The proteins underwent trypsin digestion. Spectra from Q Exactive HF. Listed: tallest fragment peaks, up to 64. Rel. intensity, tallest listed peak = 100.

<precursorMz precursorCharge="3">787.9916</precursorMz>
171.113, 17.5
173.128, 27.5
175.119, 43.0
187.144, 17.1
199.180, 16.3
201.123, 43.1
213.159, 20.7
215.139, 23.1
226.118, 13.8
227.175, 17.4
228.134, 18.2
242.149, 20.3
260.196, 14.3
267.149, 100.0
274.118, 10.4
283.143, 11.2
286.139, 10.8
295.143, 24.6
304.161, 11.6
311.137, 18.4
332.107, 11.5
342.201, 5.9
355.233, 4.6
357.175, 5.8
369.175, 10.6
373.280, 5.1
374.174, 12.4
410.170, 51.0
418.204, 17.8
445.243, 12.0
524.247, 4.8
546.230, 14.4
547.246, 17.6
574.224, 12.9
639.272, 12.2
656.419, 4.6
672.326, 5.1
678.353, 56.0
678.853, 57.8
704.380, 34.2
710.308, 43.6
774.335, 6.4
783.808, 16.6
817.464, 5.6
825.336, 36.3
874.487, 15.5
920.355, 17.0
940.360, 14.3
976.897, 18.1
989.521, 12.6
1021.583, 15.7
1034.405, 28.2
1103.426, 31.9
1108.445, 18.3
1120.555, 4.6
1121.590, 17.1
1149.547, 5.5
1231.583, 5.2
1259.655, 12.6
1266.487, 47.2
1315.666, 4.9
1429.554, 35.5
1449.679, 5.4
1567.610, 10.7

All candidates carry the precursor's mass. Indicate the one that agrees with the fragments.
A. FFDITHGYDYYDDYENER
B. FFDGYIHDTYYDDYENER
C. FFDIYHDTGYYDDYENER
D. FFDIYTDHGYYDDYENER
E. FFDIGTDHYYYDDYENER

Answer E: FFDIGTDHYYYDDYENER. Matching b and y ions: 14 for A, 13 for B, 14 for C, 14 for D and 16 for E.

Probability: 0.99
Peak assignments: 171.113 int IG | 175.119 y1 | 267.149 a2 | 286.139 int DIG | 295.143 b2 | 304.161 y2 | 410.170 b3 | 418.204 y3 | 547.246 y4 | 710.308 y5 | 783.808 y11²⁺ | 825.336 y6 | 920.355 y14²⁺ | 940.360 y7 | 976.897 y15²⁺ | 1034.405 y16²⁺ | 1103.426 y8 | 1266.487 y9 | 1429.554 y10